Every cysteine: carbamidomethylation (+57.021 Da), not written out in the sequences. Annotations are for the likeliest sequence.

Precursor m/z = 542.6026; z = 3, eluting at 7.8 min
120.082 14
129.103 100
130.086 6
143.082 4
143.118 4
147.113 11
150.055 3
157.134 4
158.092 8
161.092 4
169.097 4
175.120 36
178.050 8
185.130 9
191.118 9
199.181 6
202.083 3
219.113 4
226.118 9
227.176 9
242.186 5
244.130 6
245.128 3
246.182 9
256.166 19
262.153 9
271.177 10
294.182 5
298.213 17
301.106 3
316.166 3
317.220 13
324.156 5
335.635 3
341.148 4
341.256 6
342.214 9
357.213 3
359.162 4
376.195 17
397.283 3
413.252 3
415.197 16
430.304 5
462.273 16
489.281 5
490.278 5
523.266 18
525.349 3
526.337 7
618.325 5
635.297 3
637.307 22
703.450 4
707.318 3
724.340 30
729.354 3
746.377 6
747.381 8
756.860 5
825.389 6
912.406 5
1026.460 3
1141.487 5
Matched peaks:
- 175.120: y1 +R
- 262.153: y2 +S
- 376.195: y3 +N
- 523.266: y4 +F
- 637.307: y5 +N
- 724.340: y6 +S
- 825.389: y7 +T
- 912.406: y8 +S
- 1026.460: y9 +N
- 1141.487: y10 +D
- 635.297: y11^2 +K
- 756.860: y13^2 +KD
- 242.186: b2 +LK
- 357.213: b3 +D
- 158.092: y1-17
- 245.128: y2-17
- 359.162: y3-17
- 707.318: y6-17
- 120.082: imm(F)
Peptide call: LKDKDNSTSNFNSR 99%
Molecular formula: C66H108N22O26
Intensity explained: 34%
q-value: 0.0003
Precursor neutral mass: 1624.786 Da

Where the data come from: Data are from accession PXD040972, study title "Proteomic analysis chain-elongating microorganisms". Experimental condition: organism: Clostridium kluyveri-dominated enrichment culture; material: cell pellet; medium: mineral medium. The digestion used trypsin. Instrument = Q Exactive; fragmentation = HCD.